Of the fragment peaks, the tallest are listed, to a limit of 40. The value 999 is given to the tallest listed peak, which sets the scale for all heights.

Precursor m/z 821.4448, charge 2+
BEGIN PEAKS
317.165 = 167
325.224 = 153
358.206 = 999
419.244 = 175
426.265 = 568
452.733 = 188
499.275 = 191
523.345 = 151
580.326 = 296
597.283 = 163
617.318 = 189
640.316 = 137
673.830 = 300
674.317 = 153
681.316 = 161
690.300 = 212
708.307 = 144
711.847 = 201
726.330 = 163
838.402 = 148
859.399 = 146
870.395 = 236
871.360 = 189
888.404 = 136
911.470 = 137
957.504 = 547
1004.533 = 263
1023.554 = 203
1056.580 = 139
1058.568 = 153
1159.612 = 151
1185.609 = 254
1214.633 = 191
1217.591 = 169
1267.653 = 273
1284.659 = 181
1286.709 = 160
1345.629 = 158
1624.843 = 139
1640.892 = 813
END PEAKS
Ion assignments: 358.206 is y3+, 426.265 is b4+, 957.504 is y8+, 1267.653 is b11-NH3+, 1004.533 is b9-H2O+, 1185.609 is b10+, 1284.659 is b11+, 1056.580 is y9+
Proposed peptide: ALLQC[Carbamidomethyl]VHSIYVPNK, probability 90%
PTMs: carbamidomethylation on C5; Calculated mass: 1640.8708 Da; Error: +2.6 ppm; Backbone bonds with an ion: 5 of 13; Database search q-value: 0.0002; Source protein: Spermatogenesis-associated protein 20 (Spata20, Q80YT5); Residues the ladder does not order: A1-Q4, H7-Y10, P12-K14

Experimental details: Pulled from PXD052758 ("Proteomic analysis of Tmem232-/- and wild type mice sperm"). The sample was obtained from Mus musculus. Recorded for this sample: material: sperm from caudal epididymis; time: 8 weeks old; multiplexed genotypes: Tmem232 knockout and wild type. The enzyme used for digestion was trypsin. Instrument of acquisition: timsTOF Pro. Multiply charged fragments may be listed at their singly charged m/z, since the data were charge-deconvoluted.